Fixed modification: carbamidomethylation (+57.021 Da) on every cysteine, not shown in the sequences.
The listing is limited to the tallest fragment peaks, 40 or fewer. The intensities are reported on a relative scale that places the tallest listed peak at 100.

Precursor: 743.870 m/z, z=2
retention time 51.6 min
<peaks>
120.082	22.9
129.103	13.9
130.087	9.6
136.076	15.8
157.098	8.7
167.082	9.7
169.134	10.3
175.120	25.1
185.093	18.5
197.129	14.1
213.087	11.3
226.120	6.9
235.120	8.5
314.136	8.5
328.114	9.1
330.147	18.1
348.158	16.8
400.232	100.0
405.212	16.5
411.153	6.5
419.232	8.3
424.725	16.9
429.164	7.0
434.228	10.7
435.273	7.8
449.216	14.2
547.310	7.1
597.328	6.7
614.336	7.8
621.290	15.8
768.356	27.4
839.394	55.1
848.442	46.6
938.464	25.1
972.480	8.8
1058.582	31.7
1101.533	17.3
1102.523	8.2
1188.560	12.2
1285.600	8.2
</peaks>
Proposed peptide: DPDTPLPHVDPQR
Certainty: 0.99
Close rivals: none in contention
Mods: none
Theoretical neutral mass: 1485.7212 Da
Backbone bonds with an ion: 8 of 12
Protein match: 7-alpha-hydroxycholest-4-en-3-one 12-alpha-hydroxylase (CYP8B1, Q9UNU6)
Position in protein: 467-479
Neutral mass: 1485.725 Da
Order taken from the database: D1-P2, P5-L6, P7-H8, P11-Q12
Peak assignments:
<peaks>
120.082	22.9 (none)
129.103	13.9 (none)
130.087	9.6 (none)
136.076	15.8 (none)
157.098	8.7 (none)
167.082	9.7 (none)
169.134	10.3 (none)
175.120	25.1 (y_1)
185.093	18.5 (a_2)
197.129	14.1 (none)
213.087	11.3 (b_2)
226.120	6.9 (internal PQ)
235.120	8.5 (internal PH)
314.136	8.5 (internal PDT)
328.114	9.1 (b_3)
330.147	18.1 (none)
348.158	16.8 (none)
400.232	100.0 (y_3)
405.212	16.5 (none)
411.153	6.5 (b_4-H2O)
419.232	8.3 (none)
424.725	16.9 (y_7++)
429.164	7.0 (b_4)
434.228	10.7 (none)
435.273	7.8 (none)
449.216	14.2 (internal PHVD)
547.310	7.1 (none)
597.328	6.7 (none)
614.336	7.8 (y_5)
621.290	15.8 (b_6-H2O)
768.356	27.4 (none)
839.394	55.1 (none)
848.442	46.6 (y_7)
938.464	25.1 (none)
972.480	8.8 (b_9)
1058.582	31.7 (y_9)
1101.533	17.3 (none)
1102.523	8.2 (none)
1188.560	12.2 (none)
1285.600	8.2 (none)
</peaks>

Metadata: The sample derives from Homo sapiens. The fragmentation method was HCD.